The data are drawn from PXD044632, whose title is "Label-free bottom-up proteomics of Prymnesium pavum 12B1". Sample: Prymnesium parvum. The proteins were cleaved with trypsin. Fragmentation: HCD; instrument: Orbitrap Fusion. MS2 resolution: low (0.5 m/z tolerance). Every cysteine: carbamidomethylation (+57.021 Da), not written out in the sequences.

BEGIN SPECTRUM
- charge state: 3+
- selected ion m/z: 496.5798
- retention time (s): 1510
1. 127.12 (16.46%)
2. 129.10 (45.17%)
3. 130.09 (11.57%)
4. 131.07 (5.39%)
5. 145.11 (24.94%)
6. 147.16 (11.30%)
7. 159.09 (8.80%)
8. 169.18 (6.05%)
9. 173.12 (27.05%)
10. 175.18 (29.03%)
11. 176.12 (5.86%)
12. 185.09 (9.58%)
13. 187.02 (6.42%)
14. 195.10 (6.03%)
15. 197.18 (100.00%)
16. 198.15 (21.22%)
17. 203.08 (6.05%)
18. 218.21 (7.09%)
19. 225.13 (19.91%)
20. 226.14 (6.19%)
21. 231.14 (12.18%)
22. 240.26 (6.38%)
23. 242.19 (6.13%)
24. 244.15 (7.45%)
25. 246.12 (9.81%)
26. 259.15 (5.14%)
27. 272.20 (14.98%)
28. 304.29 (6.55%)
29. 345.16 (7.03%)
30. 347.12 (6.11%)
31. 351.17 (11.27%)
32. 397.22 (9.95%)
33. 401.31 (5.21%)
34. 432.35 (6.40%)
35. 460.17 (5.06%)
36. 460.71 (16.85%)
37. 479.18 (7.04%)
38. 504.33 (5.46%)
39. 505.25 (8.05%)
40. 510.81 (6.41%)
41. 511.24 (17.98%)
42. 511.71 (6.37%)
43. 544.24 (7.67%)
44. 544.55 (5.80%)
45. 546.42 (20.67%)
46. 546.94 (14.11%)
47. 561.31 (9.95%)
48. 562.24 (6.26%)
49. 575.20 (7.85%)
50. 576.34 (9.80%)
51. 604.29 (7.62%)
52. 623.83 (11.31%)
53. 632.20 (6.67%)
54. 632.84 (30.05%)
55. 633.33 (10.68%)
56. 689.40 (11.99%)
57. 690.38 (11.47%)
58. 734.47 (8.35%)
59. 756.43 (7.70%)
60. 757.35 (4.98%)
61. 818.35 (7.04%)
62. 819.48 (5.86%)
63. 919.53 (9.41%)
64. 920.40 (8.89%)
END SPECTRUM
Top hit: [-17.0265]-QIGDATTEKEKER, 0.99
PTMs: cyclisation to pyroglutamate on the N-terminus
Chemical formula: C61H102N18O25
Calculated monoisotopic mass: 1486.7264 Da
Mass error: -5.9 ppm
Explained intensity: 36%
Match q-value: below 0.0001
Order not shown by the fragments: Q1-I2, G3-D4
Peak labels:
175.18: y(1)
197.18: a(2)
225.13: b(2)
304.29: y(2)
345.16: y(5)++
397.22: b(4)
432.35: y(3)
460.71: y(7)++
511.24: y(8)++
544.24: y(4)-NH3
546.42: y(9)++
561.31: y(4)
689.40: y(5)
818.35: y(6)
919.53: y(7)